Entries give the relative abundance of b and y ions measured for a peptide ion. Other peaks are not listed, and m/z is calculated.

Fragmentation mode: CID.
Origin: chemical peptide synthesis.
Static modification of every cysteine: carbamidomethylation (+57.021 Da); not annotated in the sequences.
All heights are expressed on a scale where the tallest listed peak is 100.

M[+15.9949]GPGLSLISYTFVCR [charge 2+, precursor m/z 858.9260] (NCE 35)
335.150;9 <y2>
359.138;3 <b4>
434.218;10 <y3>
472.222;16 <b5>
523.260;2 <y8²⁺>
559.254;4 <b6>
579.802;2 <y9²⁺>
581.286;23 <y4>
672.339;9 <b7>
682.334;25 <y5>
756.898;64 <y13²⁺>
785.423;26 <b8>
845.397;27 <y6>
872.455;3 <b9>
932.429;100 <y7>
1035.518;5 <b10>
1045.514;58 <y8>
1136.566;5 <b11>
1158.598;31 <y9>
1245.630;71 <y10>
1283.634;3 <b12>
1358.714;5 <y11>
1382.702;5 <b13>
1415.735;2 <y12>
1512.788;2 <y13>
1542.733;2 <b14>

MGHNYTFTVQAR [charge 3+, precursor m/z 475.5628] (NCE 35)
175.119;6 <y1>
187.611;2 <y3²⁺>
237.145;10 <y4²⁺>
246.156;16 <y2>
287.669;32 <y5²⁺>
302.121;3 <b5²⁺>
326.128;3 <b3>
352.645;32 <b6²⁺>
361.203;30 <y6²⁺>
374.215;100 <y3>
411.727;4 <y7²⁺>
426.179;38 <b7²⁺>
440.171;5 <b4>
493.259;1 <y8²⁺>
526.237;27 <b9²⁺>
574.331;96 <y5>
590.266;17 <b10²⁺>
603.234;9 <b5>
618.810;22 <y10²⁺>
625.785;4 <b11²⁺>
647.320;10 <y11²⁺>
704.282;28 <b6>
721.399;34 <y6>
822.447;2 <y7>
851.350;23 <b7>
952.398;8 <b8>

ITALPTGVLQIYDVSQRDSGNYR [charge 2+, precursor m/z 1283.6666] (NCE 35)
399.260;1 <b4>
509.247;4 <y4>
596.279;58 <y5>
597.361;10 <b6>
648.800;3 <y11²⁺>
654.382;2 <b7>
711.306;9 <y6>
730.332;1 <y12²⁺>
753.451;7 <b8>
786.874;2 <y13²⁺>
850.903;2 <y14²⁺>
866.535;2 <b9>
867.407;3 <y7>
907.445;5 <y15²⁺>
928.517;1 <b17²⁺>
985.490;5 <y17²⁺>
986.031;5 <b18²⁺>
994.593;8 <b10>
995.465;3 <y8>
1029.547;2 <b19²⁺>
1036.014;3 <y18²⁺>
1058.058;3 <b20²⁺>
1082.497;8 <y9>
1084.540;23 <y19²⁺>
1107.677;7 <b11>
1115.079;3 <b21²⁺>
1141.082;9 <y20²⁺>
1176.601;4 <y21²⁺>
1181.566;100 <y10>
1196.611;3 <b22²⁺>
1227.125;10 <y22²⁺>
1296.593;1 <y11>
1385.767;16 <b13>
1459.656;3 <y12>
1484.836;3 <b14>
1572.740;5 <y13>
1699.927;1 <b16>
1700.799;2 <y14>
1813.883;1 <y15>
1856.028;5 <b17>
1971.055;58 <b18>

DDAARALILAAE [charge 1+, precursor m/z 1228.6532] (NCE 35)
529.237;3 <b5>
713.358;2 <b7>
826.442;2 <b8>
856.525;1 <y8>
927.562;1 <y9>
939.526;3 <b9>
998.599;100 <y10>
1010.563;4 <b10>
1081.600;9 <b11>
1113.626;48 <y11>

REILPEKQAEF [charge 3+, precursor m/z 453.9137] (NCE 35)
166.086;12 <y1>
256.663;2 <b4²⁺>
369.711;1 <b6²⁺>
399.235;8 <b3>
424.711;14 <y7²⁺>
512.319;16 <b4>
533.306;5 <b9²⁺>
597.828;100 <b10²⁺>
848.415;2 <y7>